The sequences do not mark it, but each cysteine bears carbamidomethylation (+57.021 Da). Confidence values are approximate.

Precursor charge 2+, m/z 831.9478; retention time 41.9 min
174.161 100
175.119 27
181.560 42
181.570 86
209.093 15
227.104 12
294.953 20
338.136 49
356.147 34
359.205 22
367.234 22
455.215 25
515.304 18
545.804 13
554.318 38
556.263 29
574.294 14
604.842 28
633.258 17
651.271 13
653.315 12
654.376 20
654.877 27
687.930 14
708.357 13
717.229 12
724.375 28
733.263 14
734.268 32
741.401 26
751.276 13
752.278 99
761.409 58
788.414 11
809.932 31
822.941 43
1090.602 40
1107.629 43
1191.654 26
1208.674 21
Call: [Acetyl]-PSEVTPK[Acetyl]VPERPSR
Confidence in the match: near certain
Monoisotopic mass: 1661.8737 Da
Precursor mass error: +4.4 ppm
Matched intensity: 51%
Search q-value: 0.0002
Source protein: Altered inheritance of mitochondria protein 21 (AIM21, P40563)
Organism: Saccharomyces cerevisiae
Annotation: y1 (175.119) | y3 (359.205) | y4 (515.304) | y6 (741.401) | y9 (1107.629) | y9²⁺ (554.318) | y10 (1208.674) | y10²⁺ (604.842) | y11²⁺ (654.376) | b2 (227.104) | b3 (356.147) | b4 (455.215) | b5 (556.263) | b6 (653.315) | y6-NH3 (724.375) | y9-NH3 (1090.602) | y9-NH3²⁺ (545.804) | y10-NH3 (1191.654) | b2-H2O (209.093) | b3-H2O (338.136) | p-H2O²⁺ (822.941) | internal PK[Acetyl]V (367.234) | y11²⁺ iso1 (654.877)

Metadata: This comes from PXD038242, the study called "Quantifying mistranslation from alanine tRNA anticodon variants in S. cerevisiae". This one is from Saccharomyces cerevisiae. Recorded for this sample: material: cells; medium: medium lacking leucine and uracil. Protease for the digest: trypsin. Data were collected with HCD fragmentation on Orbitrap Eclipse.